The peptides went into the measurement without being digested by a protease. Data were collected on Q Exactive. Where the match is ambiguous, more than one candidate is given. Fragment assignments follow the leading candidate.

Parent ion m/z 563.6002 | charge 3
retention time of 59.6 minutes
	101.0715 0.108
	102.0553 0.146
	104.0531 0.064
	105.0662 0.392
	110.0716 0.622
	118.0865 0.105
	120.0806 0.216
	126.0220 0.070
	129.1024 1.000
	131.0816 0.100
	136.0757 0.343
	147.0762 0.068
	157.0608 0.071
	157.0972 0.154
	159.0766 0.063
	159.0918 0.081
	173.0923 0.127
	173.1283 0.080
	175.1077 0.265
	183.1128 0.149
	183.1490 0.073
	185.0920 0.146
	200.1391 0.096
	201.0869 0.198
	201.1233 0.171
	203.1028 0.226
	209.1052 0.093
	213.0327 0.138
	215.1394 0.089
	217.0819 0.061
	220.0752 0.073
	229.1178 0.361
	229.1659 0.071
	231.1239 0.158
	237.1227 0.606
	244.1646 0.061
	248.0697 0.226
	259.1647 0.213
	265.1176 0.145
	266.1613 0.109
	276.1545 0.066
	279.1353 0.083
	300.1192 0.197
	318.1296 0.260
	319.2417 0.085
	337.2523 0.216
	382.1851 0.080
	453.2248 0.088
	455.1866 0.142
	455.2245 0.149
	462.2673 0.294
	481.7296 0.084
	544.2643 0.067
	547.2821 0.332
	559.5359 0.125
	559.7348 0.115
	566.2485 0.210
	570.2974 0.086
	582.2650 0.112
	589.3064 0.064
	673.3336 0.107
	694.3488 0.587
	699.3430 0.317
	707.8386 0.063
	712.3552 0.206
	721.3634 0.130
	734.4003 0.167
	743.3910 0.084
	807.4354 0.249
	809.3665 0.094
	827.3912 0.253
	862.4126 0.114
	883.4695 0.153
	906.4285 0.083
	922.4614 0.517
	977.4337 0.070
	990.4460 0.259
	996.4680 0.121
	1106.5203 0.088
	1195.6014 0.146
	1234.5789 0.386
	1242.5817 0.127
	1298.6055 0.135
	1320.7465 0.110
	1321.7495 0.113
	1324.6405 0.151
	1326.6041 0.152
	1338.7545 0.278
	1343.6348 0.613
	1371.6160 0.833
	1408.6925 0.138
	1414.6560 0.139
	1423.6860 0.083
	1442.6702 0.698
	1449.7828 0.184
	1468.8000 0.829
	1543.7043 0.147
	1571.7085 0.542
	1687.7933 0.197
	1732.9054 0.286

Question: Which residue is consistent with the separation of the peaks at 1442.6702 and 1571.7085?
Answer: The gap comes to 129.0383. The residue that fits is glutamate (E), residue mass 129.0426.

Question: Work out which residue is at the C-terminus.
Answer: Valine, V.

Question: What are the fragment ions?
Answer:
118.0865  y1
455.2245  y4
699.3430  y6
862.4126  y7
977.4337  y8
1242.5817  y10
721.3634  y12^2
248.0697  b2
712.3552  b6
827.3912  b7
990.4460  b8
1234.5789  b10
1371.6160  b11
1442.6702  b12
1571.7085  b13
229.1178  y2-H2O
544.2643  y9-H2O^2
1423.6860  y12-H2O
566.2485  b5-H2O
694.3488  b6-H2O
809.3665  b7-H2O
220.0752  a2
1343.6348  a11
1543.7043  a13
382.1851  internal PFH
453.2248  internal PFHA
582.2650  internal PFHAE
102.0553  imm E
110.0716  imm H
120.0806  imm F
136.0757  imm Y

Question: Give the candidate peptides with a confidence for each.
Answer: SC(cam)AKHKDYPFHAEV, 0.99

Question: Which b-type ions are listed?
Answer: b2, b6, b7, b8, b10, b11, b12 and b13.

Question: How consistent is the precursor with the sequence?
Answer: m/z calculated: 563.5998. Resulting error: +0.6 ppm.

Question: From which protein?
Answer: Aldo-keto reductase family 1 member B1 (Akr1b1, P45376), residues 303 to 316.